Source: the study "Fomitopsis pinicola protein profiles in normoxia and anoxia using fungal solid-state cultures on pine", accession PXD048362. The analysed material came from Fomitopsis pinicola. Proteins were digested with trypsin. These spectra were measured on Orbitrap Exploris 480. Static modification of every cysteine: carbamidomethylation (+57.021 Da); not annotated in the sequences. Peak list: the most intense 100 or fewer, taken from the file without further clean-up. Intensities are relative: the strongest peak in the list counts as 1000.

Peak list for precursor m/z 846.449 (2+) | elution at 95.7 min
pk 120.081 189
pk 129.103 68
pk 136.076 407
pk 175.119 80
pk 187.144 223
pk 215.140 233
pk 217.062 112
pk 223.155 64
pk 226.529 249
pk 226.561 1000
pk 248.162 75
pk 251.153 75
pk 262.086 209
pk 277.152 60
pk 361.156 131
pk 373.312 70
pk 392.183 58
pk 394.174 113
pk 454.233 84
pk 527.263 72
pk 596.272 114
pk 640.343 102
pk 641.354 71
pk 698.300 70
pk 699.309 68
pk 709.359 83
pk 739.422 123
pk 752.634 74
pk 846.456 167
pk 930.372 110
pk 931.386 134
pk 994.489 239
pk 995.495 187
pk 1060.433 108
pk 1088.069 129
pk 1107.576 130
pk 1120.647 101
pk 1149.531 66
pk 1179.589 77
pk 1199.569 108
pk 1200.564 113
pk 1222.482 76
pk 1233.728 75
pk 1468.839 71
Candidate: TLLDAALGEVLTTCSK (90%)
Modifications: only the fixed ones; Elemental formula: C72H126N18O26S; Calculated mass: 1690.8811 Da; Explained intensity: 23%; Bonds covered: 6 of 15
Assigned peaks: 129.103 y1-H2O | 187.144 a2 | 215.140 b2 | 394.174 y3 | 596.272 y5 | 709.359 y6 | 994.489 y9 | 995.495 y9 13C | 1107.576 y10
Another precursor seems to contribute: HIFELVTDDELYETMCEYAR (3+, m/z 845.38): 175.119 y1 | 251.153 b2 | 527.263 b4 | 640.343 b5 | 1199.569 b10 | 1222.482 y9